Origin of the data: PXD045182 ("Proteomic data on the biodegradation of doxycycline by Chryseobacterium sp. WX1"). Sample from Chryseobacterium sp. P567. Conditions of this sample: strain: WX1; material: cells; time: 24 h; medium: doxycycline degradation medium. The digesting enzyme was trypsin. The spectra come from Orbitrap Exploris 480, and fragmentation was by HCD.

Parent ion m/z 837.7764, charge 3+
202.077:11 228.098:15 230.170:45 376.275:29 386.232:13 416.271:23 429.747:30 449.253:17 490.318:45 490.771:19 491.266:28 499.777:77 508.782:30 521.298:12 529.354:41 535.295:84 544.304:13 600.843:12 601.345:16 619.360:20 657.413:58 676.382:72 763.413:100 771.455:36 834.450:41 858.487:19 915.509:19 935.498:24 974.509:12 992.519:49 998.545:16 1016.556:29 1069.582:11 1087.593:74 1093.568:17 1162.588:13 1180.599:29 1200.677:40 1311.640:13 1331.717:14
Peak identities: 376.275 [y1+] | 490.318 [y2+] | 619.360 [y3+] | 676.382 [y4+] | 763.413 [y5+] | 834.450 [y6+] | 935.498 [y7+] | 992.519 [y8+] | 1093.568 [y9+] | 1180.599 [y10+] | 1311.640 [y11+] | 416.271 [b2+] | 529.354 [b3+] | 657.413 [b4+] | 771.455 [b5+] | 858.487 [b6+] | 915.509 [b7+] | 1016.556 [b8+] | 1087.593 [b9+] | 1200.677 [b10+] | 1331.717 [b11+] | 601.345 [y3-H2O+] | 974.509 [y8-H2O+] | 1162.588 [y10-H2O+] | 998.545 [b8-H2O+] | 1069.582 [b9-H2O+] | 230.170 [tag ion]
Sequence: [+229.1629]-SVLQNSGTALMSTGTASGENK[+229.1629]
Confidence in the match: almost certain
PTMs: a TMT 6/10/11-plex tag on the N-terminus and a TMT 6/10/11-plex tag on K21; Elemental formula: C98[13C]8H181N27[15N]2O38S; Precursor mass error: +0.9 ppm; Share of listed intensity explained: 71%; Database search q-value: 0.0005; Precursor neutral mass: 2510.307 Da; Order not fixed by the main ion series: S1-V2